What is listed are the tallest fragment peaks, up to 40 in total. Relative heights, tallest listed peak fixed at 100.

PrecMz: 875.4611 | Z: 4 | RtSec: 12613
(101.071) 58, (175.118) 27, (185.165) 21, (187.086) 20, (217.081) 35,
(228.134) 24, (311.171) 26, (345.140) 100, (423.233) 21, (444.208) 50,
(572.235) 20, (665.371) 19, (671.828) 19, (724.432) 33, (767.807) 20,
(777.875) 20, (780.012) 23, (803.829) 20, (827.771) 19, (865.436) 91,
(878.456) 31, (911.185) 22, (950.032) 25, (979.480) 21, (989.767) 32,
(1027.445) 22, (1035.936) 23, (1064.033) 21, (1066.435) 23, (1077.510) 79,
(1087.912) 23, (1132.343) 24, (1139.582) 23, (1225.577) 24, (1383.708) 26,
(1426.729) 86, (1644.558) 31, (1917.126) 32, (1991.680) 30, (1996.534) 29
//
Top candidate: TDQVIQSLIALVQEPEPGHPLRPDLAEEFTR
P(correct): 60%
Other candidates: -
Neutral mass: 3497.815 Da
Peak identities: y1 (175.118), y3 (423.233), y7 (865.436), y9 (1077.510), b2 (217.081), b3 (345.140), b4 (444.208), y12-NH3 (1426.729), imm Q (101.071)

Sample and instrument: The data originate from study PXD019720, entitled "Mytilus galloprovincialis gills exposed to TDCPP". The sample was sourced from Mytilus galloprovincialis. Sample details: run type: fraction series; material: gills; mixed conditions: control, solvent control (acetone) and TDCPP 10 µg/L at 7 and 28 days; extract: high pH reversed-phase peptide fraction; fraction: fraction 4. The digest was prepared with trypsin. Data were collected on LTQ Orbitrap Elite.